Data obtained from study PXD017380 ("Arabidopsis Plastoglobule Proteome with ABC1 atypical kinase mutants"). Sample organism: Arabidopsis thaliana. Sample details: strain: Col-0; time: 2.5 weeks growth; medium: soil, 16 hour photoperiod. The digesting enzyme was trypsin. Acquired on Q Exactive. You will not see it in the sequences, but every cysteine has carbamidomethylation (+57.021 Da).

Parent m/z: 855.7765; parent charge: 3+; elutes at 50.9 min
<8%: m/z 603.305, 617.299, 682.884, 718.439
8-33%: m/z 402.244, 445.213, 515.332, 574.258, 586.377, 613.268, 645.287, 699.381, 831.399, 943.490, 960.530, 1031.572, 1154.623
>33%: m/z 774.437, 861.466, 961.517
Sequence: FTLGSNEVIPAFEEAVSGMALGGIR
Probability correct: 90%
PTMs: none | Molecular formula: C114H181N29O36S | Calculated monoisotopic mass: 2564.2945 Da | Precursor mass error: +5.1 ppm | Matched intensity: 86% | Bond coverage: 8 of 24 | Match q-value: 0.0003 | Residues whose order the peaks leave open: F1-I9, P10-E14, G18-M19, G22-R25
Explained peaks: 402.24 y4 | 445.21 internal PAFE | 515.33 y5 | 574.26 internal PAFEE | 586.38 y6 | 645.29 internal PAFEEA | 774.44 y8 | 831.40 b8-NH3 | 861.47 y9 | 943.49 b9-H2O | 960.53 y10 | 961.52 b9 | 1031.57 y11